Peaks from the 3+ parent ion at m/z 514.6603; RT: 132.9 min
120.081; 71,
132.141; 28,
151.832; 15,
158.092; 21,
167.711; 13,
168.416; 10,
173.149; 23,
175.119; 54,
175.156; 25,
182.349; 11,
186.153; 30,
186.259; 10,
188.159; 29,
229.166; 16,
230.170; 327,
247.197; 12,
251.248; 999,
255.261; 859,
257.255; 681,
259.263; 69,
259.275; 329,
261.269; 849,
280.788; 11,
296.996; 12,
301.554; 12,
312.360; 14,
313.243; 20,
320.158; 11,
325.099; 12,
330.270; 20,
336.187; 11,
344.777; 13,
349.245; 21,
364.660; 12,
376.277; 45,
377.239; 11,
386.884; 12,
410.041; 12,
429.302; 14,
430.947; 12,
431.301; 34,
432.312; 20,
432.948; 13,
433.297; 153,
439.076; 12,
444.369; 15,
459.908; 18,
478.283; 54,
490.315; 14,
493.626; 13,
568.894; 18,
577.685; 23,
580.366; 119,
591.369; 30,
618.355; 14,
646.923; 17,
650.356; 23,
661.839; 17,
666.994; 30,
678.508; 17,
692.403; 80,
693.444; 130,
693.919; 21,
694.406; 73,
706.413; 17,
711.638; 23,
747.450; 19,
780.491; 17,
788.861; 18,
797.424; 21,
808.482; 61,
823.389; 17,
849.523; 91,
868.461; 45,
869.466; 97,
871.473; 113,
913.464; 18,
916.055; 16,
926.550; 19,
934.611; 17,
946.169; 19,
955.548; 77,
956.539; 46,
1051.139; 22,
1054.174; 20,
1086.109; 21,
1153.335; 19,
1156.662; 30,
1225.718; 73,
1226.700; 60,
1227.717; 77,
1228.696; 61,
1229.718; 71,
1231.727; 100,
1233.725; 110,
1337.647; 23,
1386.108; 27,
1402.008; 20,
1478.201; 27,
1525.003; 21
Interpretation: (tmt)-K(tmt)FDLFGK(tmt) (0.90)
Mods: a TMT 6/10/11-plex tag on the N-terminus, a TMT 6/10/11-plex tag on K1 and a TMT 6/10/11-plex tag on K7 | Elemental formula: C66[13C]12H123N12[15N]3O16 | Calculated mass: 1540.9586 Da | Intensity explained: 16% | Backbone bonds with an ion: 6 of 6 | Neutral mass: 1540.959 Da
Interpreted peaks: y1 +K(tmt) at 376.277, y2 +G at 433.297, y3 +F at 580.366, y4 +L at 693.444, y5 +D at 808.482, y6 +F at 955.548, y6++ at 478.283, b3 +(tmt)-K(tmt)FD at 849.523, imm. F at 120.081, cleaved tag at 230.170

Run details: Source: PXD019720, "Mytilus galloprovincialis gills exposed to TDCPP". The sample under study is from Mytilus galloprovincialis. Sample details: run type: fraction series; material: gills; mixed conditions: control, solvent control (acetone) and TDCPP 10 µg/L at 7 and 28 days; extract: high pH reversed-phase peptide fraction; fraction: fraction 8. Proteolysis: trypsin. MS used: LTQ Orbitrap Elite.